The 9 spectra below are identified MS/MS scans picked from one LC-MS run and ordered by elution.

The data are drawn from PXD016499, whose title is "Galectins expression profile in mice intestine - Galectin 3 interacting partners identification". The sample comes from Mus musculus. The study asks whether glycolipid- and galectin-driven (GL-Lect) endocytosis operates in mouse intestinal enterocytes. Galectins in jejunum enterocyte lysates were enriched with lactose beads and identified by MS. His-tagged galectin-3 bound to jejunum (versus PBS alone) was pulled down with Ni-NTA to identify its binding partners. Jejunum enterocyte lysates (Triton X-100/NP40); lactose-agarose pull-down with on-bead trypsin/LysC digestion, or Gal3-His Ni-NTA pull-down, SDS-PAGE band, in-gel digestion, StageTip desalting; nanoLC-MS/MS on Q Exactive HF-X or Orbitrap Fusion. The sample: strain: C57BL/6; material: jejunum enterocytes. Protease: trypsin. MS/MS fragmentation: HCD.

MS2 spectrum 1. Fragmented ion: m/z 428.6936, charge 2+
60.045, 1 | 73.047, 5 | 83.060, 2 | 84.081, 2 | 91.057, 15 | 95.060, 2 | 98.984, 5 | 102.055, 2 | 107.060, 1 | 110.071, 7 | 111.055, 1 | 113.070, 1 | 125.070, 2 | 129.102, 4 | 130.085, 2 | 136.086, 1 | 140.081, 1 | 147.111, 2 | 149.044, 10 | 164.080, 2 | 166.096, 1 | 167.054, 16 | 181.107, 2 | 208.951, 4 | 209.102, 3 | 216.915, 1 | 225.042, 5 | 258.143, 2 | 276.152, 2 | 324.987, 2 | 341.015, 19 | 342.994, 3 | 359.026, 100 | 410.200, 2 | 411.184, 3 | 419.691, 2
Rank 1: HANEEEK (0.90)
Monoisotopic mass: 855.3723 Da | Mass error: +0.5 ppm | Matched intensity: 12% | Cleavages seen: 3 of 6 | Precursor neutral mass: 855.373 Da | Order taken from the database: H1-A2, N3-E5
Marked peaks: {"84.081": "imm(K-17)", "102.055": "imm(E)", "110.071": "imm(H)", "129.102": "y1-18", "130.085": "y1-17", "147.111": "y1", "181.107": "a2", "209.102": "b2", "258.143": "y2-18", "276.152": "y2", "419.691": "p-18^2"}

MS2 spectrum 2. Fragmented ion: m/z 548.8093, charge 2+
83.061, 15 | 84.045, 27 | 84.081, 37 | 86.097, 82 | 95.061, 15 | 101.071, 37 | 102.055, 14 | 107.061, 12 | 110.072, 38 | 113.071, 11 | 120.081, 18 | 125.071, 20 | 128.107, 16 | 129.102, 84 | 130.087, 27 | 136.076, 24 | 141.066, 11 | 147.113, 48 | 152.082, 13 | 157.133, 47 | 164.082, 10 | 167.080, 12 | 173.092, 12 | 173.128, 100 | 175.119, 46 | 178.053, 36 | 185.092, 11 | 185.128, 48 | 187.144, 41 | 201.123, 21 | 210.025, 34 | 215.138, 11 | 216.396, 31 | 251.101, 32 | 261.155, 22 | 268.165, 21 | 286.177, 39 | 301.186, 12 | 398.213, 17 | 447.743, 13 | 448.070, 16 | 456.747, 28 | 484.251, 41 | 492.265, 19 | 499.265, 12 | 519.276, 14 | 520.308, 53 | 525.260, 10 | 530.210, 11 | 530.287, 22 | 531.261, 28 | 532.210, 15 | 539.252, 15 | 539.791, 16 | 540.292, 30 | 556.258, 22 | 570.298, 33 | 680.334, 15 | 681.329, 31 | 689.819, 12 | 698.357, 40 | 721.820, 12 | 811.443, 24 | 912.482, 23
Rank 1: LATLQATHNK (0.99)
Monoisotopic mass: 1095.6037 Da | Mass error: +0.4 ppm | Matched intensity: 48% | Cleavages seen: 9 of 9 | Precursor neutral mass: 1095.604 Da | Order taken from the database: none
Marked peaks: {"84.045": "imm(Q-17)", "84.081": "imm(K-17)", "86.097": "imm(L/I)", "101.071": "imm(Q)", "110.072": "imm(H)", "129.102": "y1-18", "130.087": "y1-17", "147.113": "y1", "157.133": "a2", "185.128": "b2", "261.155": "y2", "268.165": "b3-18", "286.177": "b3", "398.213": "y3", "447.743": "y8-18^2", "456.747": "y8^2", "492.265": "y9^2", "499.265": "y4", "540.292": "p-17^2", "570.298": "y5", "681.329": "y6-17", "698.357": "y6", "811.443": "y7", "912.482": "y8"}

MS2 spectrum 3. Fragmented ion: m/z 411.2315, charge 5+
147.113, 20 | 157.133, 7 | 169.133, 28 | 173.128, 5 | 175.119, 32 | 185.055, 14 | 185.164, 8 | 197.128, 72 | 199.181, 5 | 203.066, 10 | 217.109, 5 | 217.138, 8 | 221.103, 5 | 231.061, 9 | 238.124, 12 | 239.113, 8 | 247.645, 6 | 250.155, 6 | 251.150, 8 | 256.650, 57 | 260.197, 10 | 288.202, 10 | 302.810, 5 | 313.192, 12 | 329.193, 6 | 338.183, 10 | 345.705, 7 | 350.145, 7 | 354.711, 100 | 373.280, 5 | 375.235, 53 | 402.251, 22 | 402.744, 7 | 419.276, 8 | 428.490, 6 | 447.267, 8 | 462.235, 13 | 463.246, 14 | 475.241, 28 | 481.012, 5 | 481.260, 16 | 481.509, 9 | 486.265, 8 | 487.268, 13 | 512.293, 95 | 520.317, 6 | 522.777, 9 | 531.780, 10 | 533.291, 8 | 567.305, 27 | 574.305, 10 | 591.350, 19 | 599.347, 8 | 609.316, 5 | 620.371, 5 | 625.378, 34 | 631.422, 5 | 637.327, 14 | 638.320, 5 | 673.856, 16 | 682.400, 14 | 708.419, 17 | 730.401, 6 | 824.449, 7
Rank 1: LQTHLLGNIHTHLVHYR (0.99)
Monoisotopic mass: 2051.1177 Da | Mass error: +1.7 ppm | Matched intensity: 16% | Cleavages seen: 9 of 16 | Precursor neutral mass: 2051.121 Da | Order taken from the database: L1-L5, G7-I9, H12-L13
Marked peaks: {"175.119": "y1", "238.124": "y3^2", "338.183": "y2", "463.246": "y7^2", "475.241": "y3", "487.268": "y12^3", "522.777": "y8-18^2", "531.780": "y8^2", "574.305": "y4", "673.856": "y11^2", "730.401": "y12^2", "824.449": "y6"}

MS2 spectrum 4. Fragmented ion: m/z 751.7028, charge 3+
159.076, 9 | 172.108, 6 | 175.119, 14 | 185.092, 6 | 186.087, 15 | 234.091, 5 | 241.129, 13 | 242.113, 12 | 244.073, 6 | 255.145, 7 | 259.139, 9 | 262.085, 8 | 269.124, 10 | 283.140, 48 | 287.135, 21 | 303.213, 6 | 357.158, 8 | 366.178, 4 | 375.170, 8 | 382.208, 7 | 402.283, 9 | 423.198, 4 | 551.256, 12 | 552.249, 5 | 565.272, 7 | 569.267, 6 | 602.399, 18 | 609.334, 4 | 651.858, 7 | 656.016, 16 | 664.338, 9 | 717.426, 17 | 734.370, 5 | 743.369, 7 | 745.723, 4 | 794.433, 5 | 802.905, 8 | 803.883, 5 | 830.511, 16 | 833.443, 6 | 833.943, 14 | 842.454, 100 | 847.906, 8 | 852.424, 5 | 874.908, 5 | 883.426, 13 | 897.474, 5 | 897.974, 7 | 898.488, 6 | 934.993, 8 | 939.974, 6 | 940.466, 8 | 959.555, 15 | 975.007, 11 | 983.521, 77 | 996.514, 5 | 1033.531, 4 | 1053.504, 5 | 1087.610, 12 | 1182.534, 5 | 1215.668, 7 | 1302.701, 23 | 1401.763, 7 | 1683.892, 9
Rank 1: C(cam)TLLAAQANKENSNESFISR (0.90)
Monoisotopic mass: 2252.0855 Da | Mass error: +0.5 ppm | Matched intensity: 14% | Cleavages seen: 9 of 19 | Precursor neutral mass: 2252.087 Da | Order taken from the database: C1-T2, A6-K10, N12-S13, N14-E15, S16-S19
Marked peaks: {"175.119": "y1", "234.091": "a2", "244.073": "b2-18", "262.085": "b2", "357.158": "b3-18", "375.170": "b3", "609.334": "y5", "803.883": "y14-17^2", "847.906": "y15^2", "852.424": "y7", "874.908": "y16-17^2", "883.426": "y16^2", "939.974": "y17^2", "996.514": "y18^2", "1053.504": "y9", "1182.534": "y10"}

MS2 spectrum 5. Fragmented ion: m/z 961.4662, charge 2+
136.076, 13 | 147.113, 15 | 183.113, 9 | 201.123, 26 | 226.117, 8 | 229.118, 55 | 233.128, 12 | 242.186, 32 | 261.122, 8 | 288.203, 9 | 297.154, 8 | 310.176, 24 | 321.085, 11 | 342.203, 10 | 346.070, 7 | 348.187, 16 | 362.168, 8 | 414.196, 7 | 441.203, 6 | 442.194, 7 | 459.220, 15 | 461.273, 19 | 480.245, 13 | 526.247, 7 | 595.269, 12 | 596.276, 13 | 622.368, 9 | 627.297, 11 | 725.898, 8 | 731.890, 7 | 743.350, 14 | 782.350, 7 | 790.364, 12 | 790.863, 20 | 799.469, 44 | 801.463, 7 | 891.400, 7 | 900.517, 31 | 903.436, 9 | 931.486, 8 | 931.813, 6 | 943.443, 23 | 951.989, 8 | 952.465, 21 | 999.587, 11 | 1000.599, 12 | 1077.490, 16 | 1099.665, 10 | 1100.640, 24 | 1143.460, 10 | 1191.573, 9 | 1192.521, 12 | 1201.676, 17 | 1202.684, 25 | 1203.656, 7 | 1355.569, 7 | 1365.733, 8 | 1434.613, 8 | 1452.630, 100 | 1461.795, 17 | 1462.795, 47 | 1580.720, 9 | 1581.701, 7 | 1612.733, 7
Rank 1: EVIKPYDWTYTTDYK (0.99)
Monoisotopic mass: 1920.9145 Da | Mass error: +1.7 ppm | Matched intensity: 39% | Cleavages seen: 12 of 14 | Precursor neutral mass: 1920.918 Da | Order taken from the database: E1-V2, T12-D13
Marked peaks: {"136.076": "imm(Y)", "147.113": "y1", "201.123": "a2", "229.118": "b2", "310.176": "y2", "342.203": "b3", "526.247": "y4", "627.297": "y5", "782.350": "y12-17^2", "790.364": "y6", "790.863": "y12^2", "891.400": "y7", "952.465": "p-18^2", "1077.490": "y8", "1192.521": "y9", "1355.569": "y10", "1434.613": "y11-18", "1452.630": "y11", "1580.720": "y12", "1612.733": "b13"}
Probably co-isolated: LSGSNPYTTVTPQIINSK [z=2] - y3 348.187, b5 459.220, y4 461.273, y7 799.469, y8 900.517, y9 999.587, y11 1201.676, y13 1461.795

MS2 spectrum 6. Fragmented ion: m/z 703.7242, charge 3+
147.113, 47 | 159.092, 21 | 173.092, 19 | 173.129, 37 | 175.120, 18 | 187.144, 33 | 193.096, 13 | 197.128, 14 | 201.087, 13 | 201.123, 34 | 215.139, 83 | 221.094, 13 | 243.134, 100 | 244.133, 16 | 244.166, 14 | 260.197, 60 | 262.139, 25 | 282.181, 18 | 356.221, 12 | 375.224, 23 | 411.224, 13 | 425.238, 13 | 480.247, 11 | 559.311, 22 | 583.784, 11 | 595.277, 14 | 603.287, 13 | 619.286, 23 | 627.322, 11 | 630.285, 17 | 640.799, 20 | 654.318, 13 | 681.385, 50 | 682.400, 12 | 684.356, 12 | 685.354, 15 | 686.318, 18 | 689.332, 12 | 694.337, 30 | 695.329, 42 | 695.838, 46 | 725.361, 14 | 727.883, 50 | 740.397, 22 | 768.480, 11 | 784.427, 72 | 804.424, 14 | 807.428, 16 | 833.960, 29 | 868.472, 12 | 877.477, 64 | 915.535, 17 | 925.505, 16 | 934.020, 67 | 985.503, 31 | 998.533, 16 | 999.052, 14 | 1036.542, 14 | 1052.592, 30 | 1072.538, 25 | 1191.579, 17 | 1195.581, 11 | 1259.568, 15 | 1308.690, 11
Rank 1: LELSVLSESVHSLRPSDIK (0.99)
Monoisotopic mass: 2108.1477 Da | Mass error: +1.4 ppm | Matched intensity: 50% | Cleavages seen: 12 of 18 | Precursor neutral mass: 2108.151 Da | Order taken from the database: S7-V10, S12-R14, P15-S16
Marked peaks: {"147.113": "y1", "173.129": "int. LS-28", "201.123": "int. LS", "215.139": "a2", "243.134": "b2", "260.197": "y2", "356.221": "b3", "375.224": "y3", "425.238": "b4-18", "559.311": "y5", "727.883": "y13^2", "784.427": "y14^2", "833.960": "y15^2", "868.472": "y16-18^2", "877.477": "y16^2", "915.535": "y8", "925.505": "y17-17^2", "934.020": "y17^2", "998.533": "y18^2", "1052.592": "y9"}

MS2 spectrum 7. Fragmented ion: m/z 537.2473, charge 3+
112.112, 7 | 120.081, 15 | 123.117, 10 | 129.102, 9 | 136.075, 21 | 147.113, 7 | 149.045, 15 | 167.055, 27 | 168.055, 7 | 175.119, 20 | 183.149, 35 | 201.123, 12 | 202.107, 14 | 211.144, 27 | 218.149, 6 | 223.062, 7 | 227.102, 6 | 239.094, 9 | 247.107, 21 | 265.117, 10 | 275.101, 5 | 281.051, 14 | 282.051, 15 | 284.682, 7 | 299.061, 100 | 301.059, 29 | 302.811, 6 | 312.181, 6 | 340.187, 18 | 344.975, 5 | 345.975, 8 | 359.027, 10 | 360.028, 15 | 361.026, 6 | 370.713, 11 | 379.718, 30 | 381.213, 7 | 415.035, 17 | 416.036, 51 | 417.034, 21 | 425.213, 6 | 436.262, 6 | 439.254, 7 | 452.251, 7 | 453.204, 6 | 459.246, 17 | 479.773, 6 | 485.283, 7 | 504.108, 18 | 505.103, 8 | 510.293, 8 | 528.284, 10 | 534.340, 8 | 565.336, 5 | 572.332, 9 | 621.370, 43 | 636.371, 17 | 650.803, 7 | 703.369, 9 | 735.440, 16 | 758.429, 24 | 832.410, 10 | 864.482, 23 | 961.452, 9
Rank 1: EYQDIEEMIFHR (0.90)
Monoisotopic mass: 1608.7242 Da | Mass error: -2.6 ppm | Matched intensity: 15% | Cleavages seen: 7 of 11 | Precursor neutral mass: 1608.720 Da | Order taken from the database: E1-I5
Marked peaks: {"120.081": "imm(F)", "136.075": "imm(Y)", "175.119": "y1", "265.117": "a2", "275.101": "b2-18", "312.181": "y2", "459.246": "y3", "572.332": "y4", "650.803": "y10-17^2", "703.369": "y5", "832.410": "y6", "961.452": "y7"}

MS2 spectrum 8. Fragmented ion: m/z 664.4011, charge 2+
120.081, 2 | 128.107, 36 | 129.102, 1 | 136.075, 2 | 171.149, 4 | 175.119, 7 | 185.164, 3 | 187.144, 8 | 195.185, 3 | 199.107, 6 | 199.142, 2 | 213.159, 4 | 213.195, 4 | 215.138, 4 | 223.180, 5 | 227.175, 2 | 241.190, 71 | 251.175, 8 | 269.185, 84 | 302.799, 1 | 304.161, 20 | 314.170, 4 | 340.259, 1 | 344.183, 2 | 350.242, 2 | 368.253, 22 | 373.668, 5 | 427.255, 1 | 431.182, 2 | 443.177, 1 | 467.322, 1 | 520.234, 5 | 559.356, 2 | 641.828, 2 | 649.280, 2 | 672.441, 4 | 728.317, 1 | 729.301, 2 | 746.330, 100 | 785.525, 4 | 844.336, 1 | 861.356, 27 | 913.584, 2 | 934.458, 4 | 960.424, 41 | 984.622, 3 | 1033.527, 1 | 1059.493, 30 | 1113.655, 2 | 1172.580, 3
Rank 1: TLEAQIIALTVR (0.90)
Monoisotopic mass: 1326.7871 Da | Mass error: +0.4 ppm | Matched intensity: 7% | Cleavages seen: 7 of 11 | Precursor neutral mass: 1326.788 Da | Order taken from the database: T1-L2, A8-V11
Marked peaks: {"175.119": "y1", "187.144": "a2", "215.138": "b2", "344.183": "b3", "559.356": "y5", "672.441": "y6", "785.525": "y7", "913.584": "y8", "984.622": "y9", "1113.655": "y10"}

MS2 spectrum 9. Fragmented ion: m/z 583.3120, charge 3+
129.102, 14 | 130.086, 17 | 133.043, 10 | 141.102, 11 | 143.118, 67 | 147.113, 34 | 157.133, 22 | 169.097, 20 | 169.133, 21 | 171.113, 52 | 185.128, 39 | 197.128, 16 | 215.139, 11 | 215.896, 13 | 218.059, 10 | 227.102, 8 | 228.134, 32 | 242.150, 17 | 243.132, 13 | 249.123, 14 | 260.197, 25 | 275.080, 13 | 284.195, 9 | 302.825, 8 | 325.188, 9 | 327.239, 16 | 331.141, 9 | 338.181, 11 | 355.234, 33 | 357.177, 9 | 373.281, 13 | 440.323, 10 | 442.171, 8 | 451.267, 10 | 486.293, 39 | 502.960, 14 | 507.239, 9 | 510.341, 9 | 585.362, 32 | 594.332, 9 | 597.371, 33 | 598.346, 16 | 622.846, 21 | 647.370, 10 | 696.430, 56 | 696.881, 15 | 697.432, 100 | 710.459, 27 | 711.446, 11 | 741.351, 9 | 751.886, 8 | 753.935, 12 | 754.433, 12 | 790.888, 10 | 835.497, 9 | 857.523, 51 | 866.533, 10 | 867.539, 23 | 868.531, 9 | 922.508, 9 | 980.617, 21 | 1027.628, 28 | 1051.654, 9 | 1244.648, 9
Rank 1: GGLEFGC(cam)GLFISHLIK (0.99)
Monoisotopic mass: 1746.9127 Da | Mass error: +0.8 ppm | Matched intensity: 30% | Cleavages seen: 12 of 15 | Precursor neutral mass: 1746.914 Da | Order taken from the database: G1-L3, G8-L9
Marked peaks: {"129.102": "y1-18", "130.086": "y1-17", "133.043": "imm(C(cam))", "147.113": "y1", "228.134": "b3", "260.197": "y2", "275.080": "int. GC(cam)G", "331.141": "int. C(cam)GL", "338.181": "int. ISH", "357.177": "b4", "373.281": "y3", "451.267": "int. ISHL", "510.341": "y4", "594.332": "y10^2", "597.371": "y5", "622.846": "y11^2", "710.459": "y6", "857.523": "y7", "1027.628": "y9"}
Probably co-isolated: IALGIPLPEIK [z=2] - b2 185.128, b4 355.234, y4 486.293, y6 696.430, y8 866.533